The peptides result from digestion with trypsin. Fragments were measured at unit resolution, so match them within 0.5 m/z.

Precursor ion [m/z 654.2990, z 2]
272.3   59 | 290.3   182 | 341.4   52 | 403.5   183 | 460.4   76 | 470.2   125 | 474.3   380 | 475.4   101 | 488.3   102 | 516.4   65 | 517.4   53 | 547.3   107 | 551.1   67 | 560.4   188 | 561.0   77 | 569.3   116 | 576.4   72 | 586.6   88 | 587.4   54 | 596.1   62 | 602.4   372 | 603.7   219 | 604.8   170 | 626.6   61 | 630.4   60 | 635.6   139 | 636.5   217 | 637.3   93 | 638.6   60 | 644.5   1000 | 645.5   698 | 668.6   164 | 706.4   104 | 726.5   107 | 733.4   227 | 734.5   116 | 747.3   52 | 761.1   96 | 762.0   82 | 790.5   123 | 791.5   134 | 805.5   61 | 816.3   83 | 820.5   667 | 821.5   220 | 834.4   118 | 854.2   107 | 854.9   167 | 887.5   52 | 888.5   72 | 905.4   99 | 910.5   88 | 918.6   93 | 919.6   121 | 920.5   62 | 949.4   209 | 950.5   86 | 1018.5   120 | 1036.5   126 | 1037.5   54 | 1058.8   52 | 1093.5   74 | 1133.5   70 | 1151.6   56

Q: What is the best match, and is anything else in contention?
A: VGDSESMQAIDR
Reliability: 99%
Close rivals: n/a

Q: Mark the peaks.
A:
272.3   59 unknown | 290.3   182 y2 | 341.4   52 unknown | 403.5   183 unknown | 460.4   76 a5 | 470.2   125 b5-18 | 474.3   380 y4 | 475.4   101 y4 M+1 | 488.3   102 b5 | 516.4   65 unknown | 517.4   53 unknown | 547.3   107 a6 | 551.1   67 unknown | 560.4   188 unknown | 561.0   77 unknown | 569.3   116 unknown | 576.4   72 y10^2 | 586.6   88 unknown | 587.4   54 unknown | 596.1   62 unknown | 602.4   372 y5 | 603.7   219 unknown | 604.8   170 unknown | 626.6   61 unknown | 630.4   60 unknown | 635.6   139 unknown | 636.5   217 unknown | 637.3   93 unknown | 638.6   60 unknown | 644.5   1000 unknown | 645.5   698 unknown | 668.6   164 unknown | 706.4   104 b7 | 726.5   107 unknown | 733.4   227 y6 | 734.5   116 y6 M+1 | 747.3   52 unknown | 761.1   96 unknown | 762.0   82 unknown | 790.5   123 unknown | 791.5   134 unknown | 805.5   61 unknown | 816.3   83 b8-18 | 820.5   667 y7 | 821.5   220 y7 M+1 | 834.4   118 b8 | 854.2   107 unknown | 854.9   167 unknown | 887.5   52 b9-18 | 888.5   72 b9-17 | 905.4   99 b9 | 910.5   88 unknown | 918.6   93 unknown | 919.6   121 unknown | 920.5   62 unknown | 949.4   209 y8 | 950.5   86 y8 M+1 | 1018.5   120 b10 | 1036.5   126 y9 | 1037.5   54 y9 M+1 | 1058.8   52 unknown | 1093.5   74 unknown | 1133.5   70 unknown | 1151.6   56 y10

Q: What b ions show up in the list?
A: b5, b7, b8, b9 and b10.

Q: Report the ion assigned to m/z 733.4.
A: For m/z 733.4, the assignment is y6: the last 6 residues (MQAIDR), charge 1+.